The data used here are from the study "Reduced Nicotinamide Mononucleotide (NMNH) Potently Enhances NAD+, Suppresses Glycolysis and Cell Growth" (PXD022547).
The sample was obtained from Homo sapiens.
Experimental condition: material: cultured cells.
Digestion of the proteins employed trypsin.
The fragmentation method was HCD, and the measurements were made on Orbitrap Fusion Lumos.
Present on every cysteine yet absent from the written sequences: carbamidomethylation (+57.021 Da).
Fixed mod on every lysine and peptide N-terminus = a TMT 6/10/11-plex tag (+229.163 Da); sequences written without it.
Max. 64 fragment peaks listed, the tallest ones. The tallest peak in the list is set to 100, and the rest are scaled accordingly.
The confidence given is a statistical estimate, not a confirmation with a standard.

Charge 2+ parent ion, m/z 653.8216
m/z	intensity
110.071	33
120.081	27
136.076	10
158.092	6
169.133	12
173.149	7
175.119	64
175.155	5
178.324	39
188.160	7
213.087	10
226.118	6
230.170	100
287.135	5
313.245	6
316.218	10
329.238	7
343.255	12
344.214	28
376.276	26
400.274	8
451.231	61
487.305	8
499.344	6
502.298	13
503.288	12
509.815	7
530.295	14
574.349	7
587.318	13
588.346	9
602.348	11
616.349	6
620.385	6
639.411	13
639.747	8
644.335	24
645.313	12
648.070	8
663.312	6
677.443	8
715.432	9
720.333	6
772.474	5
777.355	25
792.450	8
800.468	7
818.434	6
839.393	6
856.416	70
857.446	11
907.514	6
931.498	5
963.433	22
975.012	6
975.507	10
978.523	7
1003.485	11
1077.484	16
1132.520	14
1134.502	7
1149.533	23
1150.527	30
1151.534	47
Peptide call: NWGGPDFER
Est. probability: 99%
Modified residues: only the fixed ones
Mass error: -1.4 ppm
Matched intensity: 53%
Observed mass: 1305.629 Da
Order not shown by the fragments: P5-D6
Marked peaks:
120.081 imm(F)
158.092 y1-17
175.119 y1
213.087 internal PD
230.170 cleaved tag
287.135 y2-17
316.218 a1
344.214 b1
451.231 y3
502.298 a2
530.295 b2
587.318 b3
644.335 b4
645.313 prec-17(2+)
663.312 y5
720.333 y6
777.355 y7
839.393 b6-17
856.416 b6
963.433 y8
1003.485 b7
1132.520 b8